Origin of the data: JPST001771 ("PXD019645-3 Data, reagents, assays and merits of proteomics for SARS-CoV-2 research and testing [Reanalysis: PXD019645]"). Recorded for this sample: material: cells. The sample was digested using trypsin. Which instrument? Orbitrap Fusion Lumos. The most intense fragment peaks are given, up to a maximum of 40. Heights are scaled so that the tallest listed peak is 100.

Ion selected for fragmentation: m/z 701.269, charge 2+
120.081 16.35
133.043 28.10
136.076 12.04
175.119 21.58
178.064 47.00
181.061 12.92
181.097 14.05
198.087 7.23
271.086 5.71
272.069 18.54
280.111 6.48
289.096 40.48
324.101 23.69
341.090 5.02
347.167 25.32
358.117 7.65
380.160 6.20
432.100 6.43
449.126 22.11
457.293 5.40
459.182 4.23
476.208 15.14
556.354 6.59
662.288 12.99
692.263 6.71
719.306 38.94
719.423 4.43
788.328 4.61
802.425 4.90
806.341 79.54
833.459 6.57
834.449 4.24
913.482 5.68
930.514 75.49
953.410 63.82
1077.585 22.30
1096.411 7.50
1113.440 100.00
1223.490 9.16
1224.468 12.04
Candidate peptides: {"C(cam)QC(cam)FSGWEGDR": 0.99}
Mods: carbamidomethylation on C1 and carbamidomethylation on C3
Molecular formula: C57H80N18O20S2
Backbone bonds with an ion: 8 of 10
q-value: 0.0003
Precursor neutral mass: 1400.523 Da
Order not shown by the fragments: C1-Q2, G9-D10
Ions assigned: {"120.081": "Imm-F", "133.043": "a1", "175.119": "y1", "271.086": "b2-H2O", "272.069": "b2-NH3", "289.096": "b2", "347.167": "y3", "432.100": "b3-NH3", "449.126": "b3", "459.182": "y4-NH3", "476.208": "y4", "662.288": "y5", "692.263": "prec-H2O 2+", "719.306": "y6", "788.328": "y7-H2O", "806.341": "y7", "953.410": "y8", "1096.411": "y9-NH3", "1113.440": "y9", "1223.490": "y10-H2O", "1224.468": "y10-NH3"}